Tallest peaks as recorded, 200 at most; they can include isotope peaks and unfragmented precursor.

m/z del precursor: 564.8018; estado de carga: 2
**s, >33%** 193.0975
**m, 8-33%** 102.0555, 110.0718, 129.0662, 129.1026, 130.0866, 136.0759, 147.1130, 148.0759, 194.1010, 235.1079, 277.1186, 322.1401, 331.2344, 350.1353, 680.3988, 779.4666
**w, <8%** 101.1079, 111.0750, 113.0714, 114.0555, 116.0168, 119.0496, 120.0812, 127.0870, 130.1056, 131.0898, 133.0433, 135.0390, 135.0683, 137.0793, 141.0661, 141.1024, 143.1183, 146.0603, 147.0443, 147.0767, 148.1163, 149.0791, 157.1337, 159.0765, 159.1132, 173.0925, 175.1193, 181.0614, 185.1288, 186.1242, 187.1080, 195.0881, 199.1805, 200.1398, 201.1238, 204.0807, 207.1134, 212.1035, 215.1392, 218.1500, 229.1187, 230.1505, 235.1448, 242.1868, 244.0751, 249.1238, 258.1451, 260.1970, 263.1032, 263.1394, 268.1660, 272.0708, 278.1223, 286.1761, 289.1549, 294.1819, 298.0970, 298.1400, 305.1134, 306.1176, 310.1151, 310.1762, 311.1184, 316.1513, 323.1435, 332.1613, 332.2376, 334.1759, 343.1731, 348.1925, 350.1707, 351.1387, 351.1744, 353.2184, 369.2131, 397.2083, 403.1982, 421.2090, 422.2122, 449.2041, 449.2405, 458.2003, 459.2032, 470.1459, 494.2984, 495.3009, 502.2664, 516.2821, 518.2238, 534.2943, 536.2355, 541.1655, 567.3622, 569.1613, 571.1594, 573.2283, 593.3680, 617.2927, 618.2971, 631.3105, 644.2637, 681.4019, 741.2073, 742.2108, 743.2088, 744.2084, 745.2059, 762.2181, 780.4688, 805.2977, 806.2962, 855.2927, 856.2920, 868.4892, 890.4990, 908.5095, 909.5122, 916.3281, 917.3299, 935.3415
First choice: (+57.02)-YEVSVYALK
Probability correct: 85%
Molecular formula: C53H81N11O16 | Error: +2.5 ppm | Intensity explained: 66% | Bond coverage: 8 of 8 | Source protein: Fibronectin (FN1, Q28377) | Measured neutral mass: 1127.589 Da | Residues whose order the peaks leave open: none
Labelled peaks:
m/z 193.0975: a1
m/z 136.0759: Y immonium
m/z 322.1401: a2
m/z 147.1130: y1
m/z 129.1026: y1-H2O
m/z 130.0866: y1-NH3
m/z 350.1353: b2
m/z 194.1010: a1 13C
m/z 680.3988: y6
m/z 102.0555: E immonium
m/z 779.4666: y7
m/z 331.2344: y3
m/z 235.1079: internal YA
m/z 260.1970: y2
m/z 494.2984: y4
m/z 421.2090: a3
m/z 350.1707: internal SVY
m/z 187.1080: internal VS
m/z 268.1660: internal VSV-H2O
m/z 780.4688: y7 13C
m/z 334.1759: internal VYA
m/z 201.1238: internal EV-CO
m/z 908.5095: y8
m/z 137.0793: Y immonium 13C
m/z 323.1435: a2 13C
m/z 681.4019: y6 13C
m/z 449.2041: b3
m/z 148.1163: y1 13C
m/z 593.3680: y5
m/z 159.1132: internal VS-CO
m/z 286.1761: internal VSV
m/z 298.1400: internal EVS-H2O
m/z 130.1056: y1-H2O 13C
m/z 495.3009: y4 13C
m/z 518.2238: b4-H2O
m/z 909.5122: y8 13C
m/z 422.2122: a3 13C
m/z 332.2376: y3 13C
m/z 351.1387: b2 13C
m/z 617.2927: b5-H2O
m/z 207.1134: internal YA-CO
m/z 131.0898: y1-NH3 13C
m/z 157.1337: internal AL-CO
m/z 242.1868: y2-H2O
m/z 316.1513: internal EVS
m/z 235.1448: internal VY-CO
m/z 263.1394: internal VY
m/z 101.1079: K immonium
m/z 185.1288: internal AL
m/z 332.1613: internal SVY-H2O
m/z 229.1187: internal EV
m/z 536.2355: b4
m/z 449.2405: internal VSVY
m/z 348.1925: internal YAL
m/z 618.2971: b5-H2O 13C
m/z 890.4990: y8-H2O
m/z 351.1744: internal SVY 13C

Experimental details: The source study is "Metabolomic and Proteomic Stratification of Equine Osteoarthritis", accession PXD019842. Species sampled: Equus caballus. Experimental condition: material: synovial fluid; extract: ProteoMiner depleted. Cleaved with trypsin. Acquired on Q Exactive.